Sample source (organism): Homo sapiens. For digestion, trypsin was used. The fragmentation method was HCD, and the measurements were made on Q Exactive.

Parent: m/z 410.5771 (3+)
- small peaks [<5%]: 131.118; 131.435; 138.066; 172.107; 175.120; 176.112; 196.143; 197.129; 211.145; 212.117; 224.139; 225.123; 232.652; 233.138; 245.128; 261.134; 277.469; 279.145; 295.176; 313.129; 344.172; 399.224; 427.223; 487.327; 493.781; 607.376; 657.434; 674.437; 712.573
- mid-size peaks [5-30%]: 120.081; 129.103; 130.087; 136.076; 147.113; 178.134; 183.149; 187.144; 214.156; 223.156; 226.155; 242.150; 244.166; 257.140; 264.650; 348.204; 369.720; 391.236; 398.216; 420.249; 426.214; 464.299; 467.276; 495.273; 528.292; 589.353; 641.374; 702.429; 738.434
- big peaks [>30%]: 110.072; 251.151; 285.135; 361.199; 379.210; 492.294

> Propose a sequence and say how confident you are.
- HLQIPIHFPK (prob. 0.99)

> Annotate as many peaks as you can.
110.072 immonium H | 120.081 immonium F | 129.103 y1-H2O | 130.087 y1-NH3 | 147.113 y1 | 183.149 int. IP-CO | 211.145 int. IP | 214.156 int. LQ-CO | 223.156 a2 | 226.155 y2-H2O | 233.138 b2-H2O | 242.150 int. LQ | 244.166 y2 | 245.128 int. FP | 251.151 b2 | 257.140 int. HF-CO | 264.650 y4^2 | 285.135 int. HF | 295.176 b5^2 | 348.204 int. PIH | 361.199 b3-H2O | 369.720 y6^2 | 379.210 b3 | 391.236 y3 | 420.249 b7^2 | 464.299 a4 | 492.294 b4 | 493.781 b8^2 | 495.273 int. PIHF | 528.292 y4 | 589.353 b5 | 641.374 y5 | 674.437 a6 | 702.429 b6 | 738.434 y6